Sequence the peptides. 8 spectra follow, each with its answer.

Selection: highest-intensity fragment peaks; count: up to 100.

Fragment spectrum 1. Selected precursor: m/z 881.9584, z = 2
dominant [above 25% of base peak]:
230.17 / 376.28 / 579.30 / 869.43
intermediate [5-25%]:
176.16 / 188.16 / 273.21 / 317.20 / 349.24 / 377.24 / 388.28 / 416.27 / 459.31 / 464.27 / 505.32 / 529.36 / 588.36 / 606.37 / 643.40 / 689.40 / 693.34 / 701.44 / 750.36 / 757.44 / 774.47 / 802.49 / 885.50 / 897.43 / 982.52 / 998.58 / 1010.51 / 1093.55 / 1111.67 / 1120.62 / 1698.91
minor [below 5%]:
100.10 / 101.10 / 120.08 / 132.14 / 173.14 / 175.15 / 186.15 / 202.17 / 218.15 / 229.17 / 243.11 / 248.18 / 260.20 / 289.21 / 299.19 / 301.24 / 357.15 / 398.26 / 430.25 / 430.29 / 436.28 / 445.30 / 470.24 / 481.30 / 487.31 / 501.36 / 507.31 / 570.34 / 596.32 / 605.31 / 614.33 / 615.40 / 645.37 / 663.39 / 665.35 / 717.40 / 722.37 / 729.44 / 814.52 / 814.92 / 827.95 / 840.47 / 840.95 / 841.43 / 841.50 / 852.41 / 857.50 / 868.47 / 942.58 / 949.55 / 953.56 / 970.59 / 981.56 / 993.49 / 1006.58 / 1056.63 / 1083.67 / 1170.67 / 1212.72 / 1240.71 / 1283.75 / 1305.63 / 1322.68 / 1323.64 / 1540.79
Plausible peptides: {"[+229.1629]-FSDNGFLM[+15.9949]TEK[+229.1629]": 0.99}
PTMs: a TMT 6/10/11-plex tag on the N-terminus, oxidation on M8 and a TMT 6/10/11-plex tag on K11
Theoretical neutral mass: 1761.9013 Da
Mass error: +0.5 ppm
Backbone bonds with an ion: 10 of 10
Order not fixed by the main ion series: none
Marked peaks: 376.28: y1 +K[+229.1629], 505.32: y2 +E, 606.37: y3 +T, 377.24: b1 +[+229.1629]-F, 464.27: b2 +S, 579.30: b3 +D, 693.34: b4 +N, 750.36: b5 +G, 897.43: b6 +F, 1010.51: b7 +L, 487.31: y2-H2O, 588.36: y3-H2O, 689.40: y4-CH4SO, 802.49: y5-CH4SO, 949.55: y6-CH4SO, 1006.58: y7-CH4SO, 1120.62: y8-CH4SO, 1322.68: y10-CH4SO, 993.49: b7-NH3, 1093.55: b8-CH4SO, 1323.64: b10-CH4SO, 349.24: a1, 436.28: a2, 665.35: a4, 722.37: a5, 869.43: a6, 982.52: a7, 120.08: imm(F), 230.17: intact tag

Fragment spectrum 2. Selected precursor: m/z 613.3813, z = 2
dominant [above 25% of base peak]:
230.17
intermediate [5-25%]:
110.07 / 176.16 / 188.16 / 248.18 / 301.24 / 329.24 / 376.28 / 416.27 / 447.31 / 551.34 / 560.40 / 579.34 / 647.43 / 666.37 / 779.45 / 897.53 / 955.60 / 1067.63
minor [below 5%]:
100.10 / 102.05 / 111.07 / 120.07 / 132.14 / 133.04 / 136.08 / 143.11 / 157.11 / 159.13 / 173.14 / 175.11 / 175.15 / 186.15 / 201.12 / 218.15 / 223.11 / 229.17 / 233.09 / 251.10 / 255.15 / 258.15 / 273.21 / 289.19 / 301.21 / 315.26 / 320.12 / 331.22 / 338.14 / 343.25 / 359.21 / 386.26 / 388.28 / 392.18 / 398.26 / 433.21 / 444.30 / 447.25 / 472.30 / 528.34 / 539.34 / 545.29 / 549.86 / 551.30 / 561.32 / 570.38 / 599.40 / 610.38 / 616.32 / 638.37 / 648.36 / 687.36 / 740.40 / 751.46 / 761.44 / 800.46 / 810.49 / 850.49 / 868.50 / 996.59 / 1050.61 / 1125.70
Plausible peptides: {"[+229.1629]-VSYSLAK[+229.1629]": 0.99}
PTMs: a TMT 6/10/11-plex tag on the N-terminus and a TMT 6/10/11-plex tag on K7
Theoretical neutral mass: 1224.7484 Da
Mass error: -0.3 ppm
Backbone bonds with an ion: 6 of 6
Order not fixed by the main ion series: none
Marked peaks: 376.28: y1 +K[+229.1629], 447.31: y2 +A, 560.40: y3 +L, 647.43: y4 +S, 810.49: y5 +Y, 897.53: y6 +S, 329.24: b1 +[+229.1629]-V, 416.27: b2 +S, 579.34: b3 +Y, 666.37: b4 +S, 779.45: b5 +L, 850.49: b6 +A, 398.26: b2-H2O, 561.32: b3-H2O, 648.36: b4-H2O, 761.44: b5-H2O, 301.24: a1, 388.28: a2, 551.34: a3, 638.37: a4, 751.46: a5, 320.12: internal SYS-H2O, 338.14: internal SYS, 136.08: imm(Y), 230.17: intact tag

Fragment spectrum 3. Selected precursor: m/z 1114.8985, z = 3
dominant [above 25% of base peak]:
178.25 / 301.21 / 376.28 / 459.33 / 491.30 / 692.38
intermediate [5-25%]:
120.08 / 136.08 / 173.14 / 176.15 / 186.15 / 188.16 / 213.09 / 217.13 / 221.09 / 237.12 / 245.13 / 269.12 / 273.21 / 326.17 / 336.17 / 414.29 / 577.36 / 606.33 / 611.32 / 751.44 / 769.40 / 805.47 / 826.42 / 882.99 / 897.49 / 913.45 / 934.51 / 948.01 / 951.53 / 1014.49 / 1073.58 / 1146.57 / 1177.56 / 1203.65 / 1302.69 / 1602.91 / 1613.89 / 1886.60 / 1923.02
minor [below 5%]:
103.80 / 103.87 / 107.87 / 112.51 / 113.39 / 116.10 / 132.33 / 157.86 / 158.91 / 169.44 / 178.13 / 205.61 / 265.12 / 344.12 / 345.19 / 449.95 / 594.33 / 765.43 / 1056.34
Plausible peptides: {"[+229.1629]-AIYDIERPDLITYEPFYTSGYDDK[+229.1629]": 0.99}
PTMs: a TMT 6/10/11-plex tag on the N-terminus and a TMT 6/10/11-plex tag on K24
Theoretical neutral mass: 3341.6749 Da
Mass error: -0.4 ppm
Backbone bonds with an ion: 16 of 23
Order not fixed by the main ion series: R7-P8, L10-F16
Marked peaks: 376.28: y1 +K[+229.1629], 491.30: y2 +D, 606.33: y3 +D, 769.40: y4 +Y, 826.42: y5 +G, 913.45: y6 +S, 1014.49: y7 +T, 1177.56: y8 +Y, 301.21: b1 +[+229.1629]-A, 414.29: b2 +I, 577.36: b3 +Y, 692.38: b4 +D, 805.47: b5 +I, 934.51: b6 +E, 594.33: b8 2+ +RP, 1302.69: b9 +D, 1073.58: b7-NH3, 273.21: a1, 213.09: internal PD, 217.13: internal PF-CO, 221.09: internal GY, 237.12: internal TY-CO, 245.13: internal PF, 265.12: internal TY, 326.17: internal PDL, 136.08: imm(Y)

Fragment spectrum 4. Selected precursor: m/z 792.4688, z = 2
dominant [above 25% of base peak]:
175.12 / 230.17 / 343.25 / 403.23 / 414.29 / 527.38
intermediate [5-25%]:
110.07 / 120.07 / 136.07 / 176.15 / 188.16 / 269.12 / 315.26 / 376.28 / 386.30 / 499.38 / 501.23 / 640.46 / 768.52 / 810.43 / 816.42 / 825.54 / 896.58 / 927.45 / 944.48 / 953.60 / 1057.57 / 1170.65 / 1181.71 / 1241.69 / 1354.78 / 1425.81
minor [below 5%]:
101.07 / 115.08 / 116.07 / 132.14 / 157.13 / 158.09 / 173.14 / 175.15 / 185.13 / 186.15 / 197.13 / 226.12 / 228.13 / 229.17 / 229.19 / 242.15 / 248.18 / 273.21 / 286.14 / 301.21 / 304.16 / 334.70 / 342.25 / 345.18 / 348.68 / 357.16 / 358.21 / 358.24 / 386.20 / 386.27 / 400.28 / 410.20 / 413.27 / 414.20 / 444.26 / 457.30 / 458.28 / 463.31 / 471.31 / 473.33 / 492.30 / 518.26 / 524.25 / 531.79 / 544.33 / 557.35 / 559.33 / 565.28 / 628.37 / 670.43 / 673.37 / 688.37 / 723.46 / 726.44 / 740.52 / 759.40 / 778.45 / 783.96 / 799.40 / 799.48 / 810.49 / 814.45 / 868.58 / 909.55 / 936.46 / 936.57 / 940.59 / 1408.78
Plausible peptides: {"[+229.1629]-LALLQGAGLDVER": 0.99}
PTMs: a TMT 6/10/11-plex tag on the N-terminus
Theoretical neutral mass: 1582.9245 Da
Mass error: -0.9 ppm
Backbone bonds with an ion: 12 of 12
Order not fixed by the main ion series: none
Marked peaks: 175.12: y1 +R, 304.16: y2 +E, 403.23: y3 +V, 518.26: y4 +D, 688.37: y6 +GL, 759.40: y7 +A, 816.42: y8 +G, 944.48: y9 +Q, 1057.57: y10 +L, 1170.65: y11 +L, 1241.69: y12 +A, 343.25: b1 +[+229.1629]-L, 414.29: b2 +A, 527.38: b3 +L, 640.46: b4 +L, 768.52: b5 +Q, 825.54: b6 +G, 896.58: b7 +A, 953.60: b8 +G, 1181.71: b10 +LD, 386.20: y3-NH3, 501.23: y4-NH3, 799.40: y8-NH3, 927.45: y9-NH3, 936.57: b8-NH3, 315.26: a1, 386.30: a2, 499.38: a3, 740.52: a5, 868.58: a7, 783.96: precursor-NH3 2+, 242.15: internal LQ, 286.14: internal GLD, 230.17: intact tag

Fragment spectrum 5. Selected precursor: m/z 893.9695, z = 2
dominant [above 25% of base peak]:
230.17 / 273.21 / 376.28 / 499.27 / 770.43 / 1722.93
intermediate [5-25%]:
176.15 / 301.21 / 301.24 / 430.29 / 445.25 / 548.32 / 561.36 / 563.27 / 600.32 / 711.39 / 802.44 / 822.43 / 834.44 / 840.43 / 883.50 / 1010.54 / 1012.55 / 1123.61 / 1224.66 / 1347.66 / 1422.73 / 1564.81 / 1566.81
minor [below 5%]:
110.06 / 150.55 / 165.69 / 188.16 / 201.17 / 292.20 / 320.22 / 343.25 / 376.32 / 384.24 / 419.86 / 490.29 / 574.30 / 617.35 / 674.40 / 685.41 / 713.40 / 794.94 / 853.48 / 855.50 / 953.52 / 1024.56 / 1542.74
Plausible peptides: {"[+229.1629]-AM[+15.9949]DTLGIEYGDK[+229.1629]": 0.99}
PTMs: a TMT 6/10/11-plex tag on the N-terminus, oxidation on M2 and a TMT 6/10/11-plex tag on K12
Theoretical neutral mass: 1785.9224 Da
Mass error: +1.1 ppm
Backbone bonds with an ion: 9 of 11
Order not fixed by the main ion series: M2-D3, G10-D11
Marked peaks: 376.28: y1 +K[+229.1629], 548.32: y3 +GD, 711.39: y4 +Y, 840.43: y5 +E, 953.52: y6 +I, 1010.54: y7 +G, 1123.61: y8 +L, 1224.66: y9 +T, 301.21: b1 +[+229.1629]-A, 563.27: b3 +M[+15.9949]D, 834.44: b6 +TLG, 822.43: y5-H2O, 1422.73: y11-CH4SO, 384.24: b2-CH4SO, 499.27: b3-CH4SO, 600.32: b4-CH4SO, 770.43: b6-CH4SO, 883.50: b7-CH4SO, 1012.55: b8-CH4SO, 1347.66: b11-CH4SO, 273.21: a1, 230.17: intact tag

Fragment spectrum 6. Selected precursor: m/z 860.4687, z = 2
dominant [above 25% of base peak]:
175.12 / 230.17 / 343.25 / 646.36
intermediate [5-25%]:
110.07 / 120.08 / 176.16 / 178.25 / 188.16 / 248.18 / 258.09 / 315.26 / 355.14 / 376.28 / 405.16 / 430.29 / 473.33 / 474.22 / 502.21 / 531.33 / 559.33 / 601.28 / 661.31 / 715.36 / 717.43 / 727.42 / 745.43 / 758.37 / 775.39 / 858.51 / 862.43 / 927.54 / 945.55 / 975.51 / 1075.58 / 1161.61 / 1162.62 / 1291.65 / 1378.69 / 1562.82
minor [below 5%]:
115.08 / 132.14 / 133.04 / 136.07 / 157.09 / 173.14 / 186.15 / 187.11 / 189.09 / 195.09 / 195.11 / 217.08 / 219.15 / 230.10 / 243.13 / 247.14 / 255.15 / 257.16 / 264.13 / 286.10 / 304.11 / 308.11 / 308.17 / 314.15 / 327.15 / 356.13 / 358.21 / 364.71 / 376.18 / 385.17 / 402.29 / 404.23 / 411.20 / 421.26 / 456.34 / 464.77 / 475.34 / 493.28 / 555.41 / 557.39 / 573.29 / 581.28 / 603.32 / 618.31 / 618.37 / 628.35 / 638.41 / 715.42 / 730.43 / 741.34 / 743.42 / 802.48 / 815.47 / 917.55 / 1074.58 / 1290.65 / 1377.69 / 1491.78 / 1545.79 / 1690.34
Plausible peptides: {"[+229.1629]-LSESVLSPPC[+57.0215]FVR": 0.99}
PTMs: a TMT 6/10/11-plex tag on the N-terminus and carbamidomethylation on C10
Theoretical neutral mass: 1718.9228 Da
Mass error: +0.0 ppm
Backbone bonds with an ion: 10 of 12
Order not fixed by the main ion series: F11-V12
Marked peaks: 175.12: y1 +R, 421.26: y3 +FV, 581.28: y4 +C[+57.0215], 775.39: y6 +PP, 862.43: y7 +S, 975.51: y8 +L, 1074.58: y9 +V, 1161.61: y10 +S, 1290.65: y11 +E, 1377.69: y12 +S, 343.25: b1 +[+229.1629]-L, 430.29: b2 +S, 559.33: b3 +E, 646.36: b4 +S, 745.43: b5 +V, 858.51: b6 +L, 945.55: b7 +S, 257.16: y2-NH3, 404.23: y3-NH3, 661.31: y5-NH3, 758.37: y6-NH3, 628.35: b4-H2O, 727.42: b5-H2O, 927.54: b7-H2O, 315.26: a1, 402.29: a2, 531.33: a3, 618.37: a4, 717.43: a5, 917.55: a7, 187.11: internal SV, 189.09: internal SE-CO, 195.11: internal PP, 217.08: internal SE, 219.15: internal FV-CO, 230.10: internal PC[+57.0215]-CO, 247.14: internal FV, 258.09: internal PC[+57.0215], 286.10: internal SES-H2O, 304.11: internal SES, 308.11: internal C[+57.0215]F, 355.14: internal PPC[+57.0215], 405.16: internal PC[+57.0215]F, 502.21: internal PPC[+57.0215]F, 601.28: internal PPC[+57.0215]FV, 230.17: intact tag

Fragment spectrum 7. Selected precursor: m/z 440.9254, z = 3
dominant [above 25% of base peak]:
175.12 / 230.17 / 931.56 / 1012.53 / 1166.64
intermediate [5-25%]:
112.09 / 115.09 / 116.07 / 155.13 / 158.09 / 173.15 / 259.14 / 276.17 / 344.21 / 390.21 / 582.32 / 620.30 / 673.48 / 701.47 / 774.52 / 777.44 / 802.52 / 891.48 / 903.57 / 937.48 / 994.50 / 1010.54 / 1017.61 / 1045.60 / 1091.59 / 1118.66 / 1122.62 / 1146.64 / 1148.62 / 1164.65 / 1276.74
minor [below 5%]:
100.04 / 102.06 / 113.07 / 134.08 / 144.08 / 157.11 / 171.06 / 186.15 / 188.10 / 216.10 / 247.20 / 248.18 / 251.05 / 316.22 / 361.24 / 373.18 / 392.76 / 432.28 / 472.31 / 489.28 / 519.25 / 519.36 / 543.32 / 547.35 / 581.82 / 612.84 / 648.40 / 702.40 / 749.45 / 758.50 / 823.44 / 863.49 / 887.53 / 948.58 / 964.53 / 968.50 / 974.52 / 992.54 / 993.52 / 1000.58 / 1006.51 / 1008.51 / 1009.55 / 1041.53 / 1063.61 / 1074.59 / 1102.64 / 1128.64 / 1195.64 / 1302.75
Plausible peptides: {"[+229.1629]-NK[+229.1629]TENTR": 0.99}
PTMs: a TMT 6/10/11-plex tag on the N-terminus and a TMT 6/10/11-plex tag on K2
Theoretical neutral mass: 1319.7563 Da
Mass error: -1.5 ppm
Backbone bonds with an ion: 6 of 6
Order not fixed by the main ion series: none
Marked peaks: 175.12: y1 +R, 276.17: y2 +T, 390.21: y3 +N, 519.25: y4 +E, 620.30: y5 +T, 489.28: y6 2+ +K[+229.1629], 344.21: b1 +[+229.1629]-N, 701.47: b2 +K[+229.1629], 802.52: b3 +T, 931.56: b4 +E, 1045.60: b5 +N, 1146.64: b6 +T, 157.11: y1-H2O, 158.09: y1-NH3, 259.14: y2-NH3, 373.18: y3-NH3, 392.76: b3-H2O 2+, 1128.64: b6-H2O, 316.22: a1, 673.48: a2, 774.52: a3, 903.57: a4, 1017.61: a5, 1118.66: a6, 702.40: internal K[+229.1629]TEN, 102.06: imm(E), 112.09: imm(R-NH3), 230.17: intact tag

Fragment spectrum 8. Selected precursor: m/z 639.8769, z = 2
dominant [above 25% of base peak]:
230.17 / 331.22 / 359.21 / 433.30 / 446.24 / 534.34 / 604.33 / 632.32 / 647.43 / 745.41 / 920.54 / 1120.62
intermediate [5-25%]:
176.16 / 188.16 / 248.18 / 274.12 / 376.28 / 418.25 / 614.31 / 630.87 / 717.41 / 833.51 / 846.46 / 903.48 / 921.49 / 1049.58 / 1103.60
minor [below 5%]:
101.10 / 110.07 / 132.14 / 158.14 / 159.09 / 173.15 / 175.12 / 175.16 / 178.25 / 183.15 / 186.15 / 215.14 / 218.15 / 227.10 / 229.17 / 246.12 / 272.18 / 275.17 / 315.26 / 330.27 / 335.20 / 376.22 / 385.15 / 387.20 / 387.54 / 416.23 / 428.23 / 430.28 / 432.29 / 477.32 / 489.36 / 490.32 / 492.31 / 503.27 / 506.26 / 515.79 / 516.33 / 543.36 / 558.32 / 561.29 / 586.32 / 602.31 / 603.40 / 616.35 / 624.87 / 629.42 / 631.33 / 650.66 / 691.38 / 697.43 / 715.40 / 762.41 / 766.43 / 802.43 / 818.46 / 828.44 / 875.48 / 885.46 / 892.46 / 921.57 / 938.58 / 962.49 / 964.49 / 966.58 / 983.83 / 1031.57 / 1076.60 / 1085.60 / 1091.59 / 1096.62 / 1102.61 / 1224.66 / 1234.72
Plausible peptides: {"[+229.1629]-ESWLTGK[+229.1629]": 0.99}
PTMs: a TMT 6/10/11-plex tag on the N-terminus and a TMT 6/10/11-plex tag on K7
Theoretical neutral mass: 1277.7385 Da
Mass error: +0.6 ppm
Backbone bonds with an ion: 6 of 6
Order not fixed by the main ion series: none
Marked peaks: 376.28: y1 +K[+229.1629], 433.30: y2 +G, 534.34: y3 +T, 647.43: y4 +L, 833.51: y5 +W, 920.54: y6 +S, 359.21: b1 +[+229.1629]-E, 446.24: b2 +S, 632.32: b3 +W, 745.41: b4 +L, 846.46: b5 +T, 903.48: b6 +G, 516.33: y3-H2O, 629.42: y4-H2O, 428.23: b2-H2O, 614.31: b3-H2O, 828.44: b5-H2O, 885.46: b6-H2O, 331.22: a1, 418.25: a2, 604.33: a3, 717.41: a4, 818.46: a5, 875.48: a6, 630.87: precursor-H2O 2+, 215.14: internal LT, 246.12: internal SW-CO, 274.12: internal SW, 387.20: internal SWL, 159.09: imm(W), 230.17: intact tag

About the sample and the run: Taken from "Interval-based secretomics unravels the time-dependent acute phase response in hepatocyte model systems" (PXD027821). The sample under study is from Homo sapiens. Proteolytic enzyme: trypsin. The spectra were recorded on Q Exactive.